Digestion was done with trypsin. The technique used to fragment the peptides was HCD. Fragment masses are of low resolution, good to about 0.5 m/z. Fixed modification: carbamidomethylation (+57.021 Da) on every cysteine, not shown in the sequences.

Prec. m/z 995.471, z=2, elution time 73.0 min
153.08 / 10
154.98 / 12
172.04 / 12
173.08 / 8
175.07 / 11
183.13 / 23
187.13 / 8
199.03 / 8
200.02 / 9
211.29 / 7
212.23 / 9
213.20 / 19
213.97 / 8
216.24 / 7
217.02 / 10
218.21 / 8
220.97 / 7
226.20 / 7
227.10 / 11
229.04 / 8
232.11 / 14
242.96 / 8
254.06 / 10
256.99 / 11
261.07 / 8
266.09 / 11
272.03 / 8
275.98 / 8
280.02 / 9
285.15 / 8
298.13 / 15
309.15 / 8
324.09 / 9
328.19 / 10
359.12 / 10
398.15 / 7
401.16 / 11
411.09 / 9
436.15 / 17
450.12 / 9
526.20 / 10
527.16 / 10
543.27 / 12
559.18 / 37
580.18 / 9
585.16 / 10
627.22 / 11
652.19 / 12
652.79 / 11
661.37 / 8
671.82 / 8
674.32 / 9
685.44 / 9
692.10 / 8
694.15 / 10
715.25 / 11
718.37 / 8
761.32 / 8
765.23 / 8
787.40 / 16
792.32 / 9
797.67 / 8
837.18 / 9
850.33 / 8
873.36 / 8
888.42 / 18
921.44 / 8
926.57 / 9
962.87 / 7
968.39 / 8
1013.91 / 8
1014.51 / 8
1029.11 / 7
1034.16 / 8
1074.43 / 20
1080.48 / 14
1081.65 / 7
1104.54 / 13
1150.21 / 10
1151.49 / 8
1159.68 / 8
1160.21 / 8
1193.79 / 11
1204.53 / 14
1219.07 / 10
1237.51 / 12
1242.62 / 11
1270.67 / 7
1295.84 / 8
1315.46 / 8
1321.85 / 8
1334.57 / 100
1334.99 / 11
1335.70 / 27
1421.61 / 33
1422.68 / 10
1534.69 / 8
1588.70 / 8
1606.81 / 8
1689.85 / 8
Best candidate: WDGPISPYWTLDSEAPR (confidence 0.99)
Mods: none; Chemical formula: C92H128N22O28; Share of listed intensity explained: 27%; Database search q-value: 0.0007; Neutral mass: 1988.927 Da
Interpreted peaks:
y1: 175.07
y2: 272.03
y5: 559.18
y6: 674.32
y7: 787.40
y8: 888.42
y9: 1074.43
y10: 1237.51
y11: 1334.57
y12: 1421.61
y13: 1534.69
b3: 359.12
y2-H2O: 254.06
y12 13C: 1422.68